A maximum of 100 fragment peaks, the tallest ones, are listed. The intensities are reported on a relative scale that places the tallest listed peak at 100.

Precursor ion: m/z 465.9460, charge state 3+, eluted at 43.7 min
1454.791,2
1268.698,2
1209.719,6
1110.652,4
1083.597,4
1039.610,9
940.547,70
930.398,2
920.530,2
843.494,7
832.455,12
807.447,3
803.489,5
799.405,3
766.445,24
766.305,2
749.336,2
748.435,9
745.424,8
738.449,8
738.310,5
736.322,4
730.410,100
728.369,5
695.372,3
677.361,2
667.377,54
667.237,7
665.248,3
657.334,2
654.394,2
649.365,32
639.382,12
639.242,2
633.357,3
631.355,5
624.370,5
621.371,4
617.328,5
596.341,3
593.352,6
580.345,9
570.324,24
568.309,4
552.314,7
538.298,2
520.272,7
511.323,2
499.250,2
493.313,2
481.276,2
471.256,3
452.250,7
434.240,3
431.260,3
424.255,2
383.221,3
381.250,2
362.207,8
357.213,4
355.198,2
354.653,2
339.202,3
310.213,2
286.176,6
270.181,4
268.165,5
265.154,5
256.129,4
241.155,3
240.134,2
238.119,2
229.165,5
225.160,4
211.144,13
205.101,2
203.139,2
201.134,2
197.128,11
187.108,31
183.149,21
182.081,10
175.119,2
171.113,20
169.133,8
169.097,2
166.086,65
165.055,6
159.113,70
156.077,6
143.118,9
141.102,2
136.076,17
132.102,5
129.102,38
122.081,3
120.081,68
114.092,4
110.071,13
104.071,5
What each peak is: 110.071 immonium H, 156.077 y1+, 159.113 a2+, 169.097 b2-H2O+, 187.108 b2+, 268.165 b3-H2O+, 270.181 internal-VVA, 286.176 b3+, 310.213 internal-VPL, 339.202 b4-H2O+, 357.213 b4+, 381.250 internal-AVPL, 520.272 y4+, 633.357 y5+, 730.410 y6+, 843.494 y7+, 940.547 y8+, 1039.610 y9+, 1110.652 y10+, 1209.719 y11+
Call: SVVAVPLPLHRAH
Certainty: almost certain, 99%
Mods: none
Formula: C64H106N20O15
Monoisotopic mass: 1394.8147 Da
Share of listed intensity explained: 34%
Bond coverage: 9 of 12
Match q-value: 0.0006
Species: Bos taurus
Order not shown by the fragments: S1-V2, H10-A12
Further peaks fit a co-eluting peptide: VSKPSAPVF/2 at m/z 466.27, with 166.086 y1+, 265.154 y2+, 362.207 y3+, 570.324 b6+, 617.328 y6+, 667.377 b7+, 745.424 y7+, 766.445 b8+, 832.455 y8+

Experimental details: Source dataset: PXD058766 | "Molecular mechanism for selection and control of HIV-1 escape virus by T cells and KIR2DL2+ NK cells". Species in the dataset: Homo sapiens and Human immunodeficiency virus 1. Conditions of this sample: strain: CD4.221-C*12:02; material: B lymphoblastoid cells; treatment: HIV-1 NL4-3 PolV472A infection; genotype: virus Pol V472A mutant; time: 3 days post infection; extract: HLA class I peptides (W6/32 immunoprecipitation); fraction: even fraction pool. No protease was added before measurement. Instrument = Q Exactive HF.